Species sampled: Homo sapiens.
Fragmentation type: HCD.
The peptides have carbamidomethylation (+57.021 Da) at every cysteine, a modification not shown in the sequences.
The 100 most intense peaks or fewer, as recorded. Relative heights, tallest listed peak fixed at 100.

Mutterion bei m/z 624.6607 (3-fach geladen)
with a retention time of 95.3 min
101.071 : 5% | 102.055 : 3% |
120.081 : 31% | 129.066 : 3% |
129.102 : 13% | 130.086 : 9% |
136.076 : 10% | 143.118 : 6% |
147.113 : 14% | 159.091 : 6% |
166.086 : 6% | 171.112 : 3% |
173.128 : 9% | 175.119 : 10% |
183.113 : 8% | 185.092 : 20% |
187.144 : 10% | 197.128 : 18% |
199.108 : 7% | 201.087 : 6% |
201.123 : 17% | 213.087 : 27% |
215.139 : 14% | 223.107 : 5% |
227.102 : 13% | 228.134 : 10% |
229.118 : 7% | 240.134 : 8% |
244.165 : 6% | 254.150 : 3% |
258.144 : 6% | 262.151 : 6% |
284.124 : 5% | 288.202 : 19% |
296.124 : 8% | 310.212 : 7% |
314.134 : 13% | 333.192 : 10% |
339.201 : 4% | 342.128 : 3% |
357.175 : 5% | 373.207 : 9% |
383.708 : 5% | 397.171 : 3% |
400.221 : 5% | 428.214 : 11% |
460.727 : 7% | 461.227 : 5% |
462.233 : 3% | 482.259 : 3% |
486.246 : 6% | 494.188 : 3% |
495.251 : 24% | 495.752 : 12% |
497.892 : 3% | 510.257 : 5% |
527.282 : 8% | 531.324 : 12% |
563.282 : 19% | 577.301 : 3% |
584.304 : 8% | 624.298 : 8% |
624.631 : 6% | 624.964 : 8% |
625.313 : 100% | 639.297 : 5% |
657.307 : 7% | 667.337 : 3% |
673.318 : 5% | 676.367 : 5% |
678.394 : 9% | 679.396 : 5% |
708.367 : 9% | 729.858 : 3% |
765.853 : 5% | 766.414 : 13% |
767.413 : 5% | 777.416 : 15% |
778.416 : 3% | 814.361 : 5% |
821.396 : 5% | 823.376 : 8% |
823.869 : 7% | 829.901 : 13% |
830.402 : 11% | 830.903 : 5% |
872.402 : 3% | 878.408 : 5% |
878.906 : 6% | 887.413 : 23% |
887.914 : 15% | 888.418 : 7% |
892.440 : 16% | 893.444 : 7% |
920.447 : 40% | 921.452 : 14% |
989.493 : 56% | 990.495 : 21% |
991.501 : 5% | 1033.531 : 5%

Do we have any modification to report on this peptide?
The answer is no.

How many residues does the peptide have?
Its length is 18 residues.

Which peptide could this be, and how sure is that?
AGVAEVGVTVPDTITEWK (firm, 99%)

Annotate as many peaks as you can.
a2 (101.071), imm. E (102.055), b2 (129.066), y1-H2O (129.102), y1-NH3 (130.086), y1 (147.113), imm. W (159.091), y3-NH3++ (223.107), b3 (228.134), int GVT-H2O (240.134), int GVT (258.144), int PDT-H2O (296.124), int PDT (314.134), y2 (333.192), int GVAE (357.175), a5 (400.221), b5 (428.214), y8-H2O++ (486.246), y8++ (495.251), y8++ 13C (495.752), b6 (527.282), y4 (563.282), b7 (584.304), int PDTITE (657.307), y5 (676.367), b9-H2O (766.414), b9-H2O 13C (767.413), y6 (777.416), y6 13C (778.416), y7 (892.440), y7 13C (893.444), y8 (989.493), y8 13C (990.495), y8 13C2 (991.501)

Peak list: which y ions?
y1, y2, y4, y5, y6, y7 and y8.